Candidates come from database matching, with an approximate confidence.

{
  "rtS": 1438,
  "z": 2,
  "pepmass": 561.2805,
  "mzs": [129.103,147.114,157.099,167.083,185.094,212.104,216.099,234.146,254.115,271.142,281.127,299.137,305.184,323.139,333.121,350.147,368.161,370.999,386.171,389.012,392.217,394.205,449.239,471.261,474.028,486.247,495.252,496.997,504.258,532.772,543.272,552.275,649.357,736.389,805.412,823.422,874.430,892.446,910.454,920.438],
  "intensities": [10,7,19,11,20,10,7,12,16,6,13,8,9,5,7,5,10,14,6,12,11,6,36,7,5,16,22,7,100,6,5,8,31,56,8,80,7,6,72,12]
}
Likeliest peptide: GGPSSSSIGSASK (prob. 0.99)
Chemical formula: C44H76N14O20; Monoisotopic mass: 1120.5360 Da; Explained intensity: 82%; Source protein: THO complex subunit 2 (THOC2, Q8NI27); Location: 1206-1218; Taxon: Homo sapiens; Observed mass: 1120.546 Da
Fragment matches: 129.103 y1-H2O; 147.114 y1; 157.099 int PS-CO; 167.083 int PS-H2O; 185.094 int PS; 212.104 b3; 216.099 int GSA; 234.146 y2; 271.142 a4; 281.127 b4-H2O; 299.137 b4; 305.184 y3; 368.161 b5-H2O; 386.171 b5; 392.217 y4; 449.239 y5; 495.252 y11-H2O++; 504.258 y11++; 532.772 y12++; 552.275 p-H2O++; 649.357 y7; 736.389 y8; 805.412 y9-H2O; 823.422 y9; 892.446 y10-H2O; 910.454 y10

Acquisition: The sample is from Homo sapiens. Fragmentation type: HCD.